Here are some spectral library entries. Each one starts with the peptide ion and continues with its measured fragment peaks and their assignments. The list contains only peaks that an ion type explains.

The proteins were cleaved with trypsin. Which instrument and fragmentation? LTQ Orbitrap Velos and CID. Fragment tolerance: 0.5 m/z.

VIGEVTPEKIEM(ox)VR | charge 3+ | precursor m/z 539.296
185.09   3 a2 | 213.11   3 b2 | 506.07   9 y13(3+) |
509.41   2 y8(2+) | 559.95   5 y9(2+) | 609.54   5 y10(2+) |
702.61   100 y12(2+) | 759.07   5 y13(2+)
Assignment confidence: secure

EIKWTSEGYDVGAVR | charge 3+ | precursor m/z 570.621
215.03   5 a2 | 243.06   6 b2 | 274.12   4 y2 |
345.32   15 y3 | 390.19   7 y7(2+) | 402.23   100 y4 |
403.35   15 y4 isotope | 418.78   8 y8(2+) | 457.36   7 b8-H2O(2+) |
483.47   11 y9(2+) | 501.30   24 y5 | 502.28   5 y5 isotope |
527.07   7 y10(2+) | 538.90   21 b9-H2O(2+) | 548.04   10 b9(2+) |
596.35   16 b10-H2O(2+) | 605.08   11 b10(2+) | 616.32   39 y6 |
617.35   10 y6 isotope | 640.46   20 b5-H2O | 645.98   49 b11-H2O(2+) |
654.94   25 b11(2+) | 674.45   18 b12-H2O(2+) | 683.42   8 b12(2+) |
725.39   6 y13-H2O(2+) | 779.46   8 y7 | 836.45   8 y8 |
856.50   9 b7-H2O | 913.44   9 b8-H2O | 914.49   6 b8-H2O isotope |
1191.60   14 b10-H2O | 1192.59   8 b10-H2O isotope
Assignment confidence: secure

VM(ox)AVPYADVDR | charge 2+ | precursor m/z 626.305
247.04   5 b2 | 318.12   17 b3 | 389.24   14 y3 |
390.19   2 y3 isotope | 417.20   32 b4 | 504.23   2 y4 |
617.55   11 prec-H2O(2+) | 835.45   100 y7 | 836.44   32 y7 isotope |
1005.56   12 y9 | 1006.54   6 y9 isotope
Assignment confidence: secure

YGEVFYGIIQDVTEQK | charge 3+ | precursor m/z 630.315
350.16   6 b3 | 386.22   12 y3-H2O | 404.32   19 y3 |
421.32   5 a4 | 424.30   20 y7(2+) | 449.27   14 b4 |
465.43   14 b8(2+) | 480.89   51 y8(2+) | 488.33   6 y4-NH3 |
505.30   52 y4 | 506.33   6 y4 isotope | 521.90   37 b9(2+) |
565.78   15 y10(2+) | 596.29   20 b5 | 597.36   5 b5 isotope |
604.41   15 y5 | 647.56   14 y11(2+) | 693.05   36 b12(2+) |
702.44   6 y6-NH3 | 719.37   61 y6 | 743.57   90 b13(2+) |
759.32   39 b6 | 760.37   12 b6 isotope | 816.38   14 b7 |
817.35   7 b7 isotope | 829.35   8 y7-H2O | 830.35   23 y7-NH3 |
847.44   60 y7 | 848.53   15 y7 isotope | 872.18   10 b15(2+) |
929.46   100 b8 | 930.45   37 b8 isotope | 960.52   15 y8 |
961.56   5 y8 isotope | 1042.54   20 b9 | 1043.55   10 b9 isotope |
1170.64   6 b10 | 1171.69   5 b10 isotope | 1285.67   14 b11 |
1286.62   9 b11 isotope
Assignment confidence: secure